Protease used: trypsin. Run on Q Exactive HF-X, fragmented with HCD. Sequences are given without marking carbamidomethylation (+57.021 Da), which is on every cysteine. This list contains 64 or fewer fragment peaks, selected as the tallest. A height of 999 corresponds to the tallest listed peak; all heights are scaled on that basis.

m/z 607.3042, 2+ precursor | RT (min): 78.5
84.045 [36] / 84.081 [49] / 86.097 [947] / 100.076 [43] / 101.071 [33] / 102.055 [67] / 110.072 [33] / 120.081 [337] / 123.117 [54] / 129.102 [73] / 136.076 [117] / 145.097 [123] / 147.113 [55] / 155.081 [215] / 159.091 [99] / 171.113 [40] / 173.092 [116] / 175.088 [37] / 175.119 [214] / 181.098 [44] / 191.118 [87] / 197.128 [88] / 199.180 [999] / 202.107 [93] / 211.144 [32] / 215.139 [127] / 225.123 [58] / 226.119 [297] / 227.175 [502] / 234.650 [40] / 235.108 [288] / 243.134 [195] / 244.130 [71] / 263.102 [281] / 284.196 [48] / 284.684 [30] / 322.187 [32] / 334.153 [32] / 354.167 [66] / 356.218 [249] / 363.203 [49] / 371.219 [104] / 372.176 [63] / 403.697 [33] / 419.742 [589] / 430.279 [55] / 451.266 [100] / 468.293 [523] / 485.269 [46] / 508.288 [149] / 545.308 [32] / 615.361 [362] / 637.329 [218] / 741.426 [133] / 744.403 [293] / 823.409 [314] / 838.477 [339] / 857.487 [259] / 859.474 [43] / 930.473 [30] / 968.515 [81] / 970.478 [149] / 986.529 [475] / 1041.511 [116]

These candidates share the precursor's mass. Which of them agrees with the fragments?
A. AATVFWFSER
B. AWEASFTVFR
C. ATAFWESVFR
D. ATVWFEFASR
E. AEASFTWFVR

Best fit: C

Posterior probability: 0.99
Peak annotations: 84.045 (imm E-H2O) | 102.055 (imm E) | 120.081 (imm F) | 145.097 (a2) | 155.081 (b2-H2O) | 159.091 (imm W) | 173.092 (b2) | 175.119 (y1) | 226.119 (b3-H2O) | 244.130 (b3) | 322.187 (y2) | 403.697 (y6-NH3^2) | 508.288 (y4) | 637.329 (y5) | 823.409 (y6) | 970.478 (y7) | 1041.511 (y8)
Likely co-fragmented peptide: LIELEFPPVR/2 at m/z 606.85, with 227.175 (b2) | 356.218 (b3) | 468.293 (y4) | 615.361 (y5) | 744.403 (y6) | 857.487 (y7) | 986.529 (y8)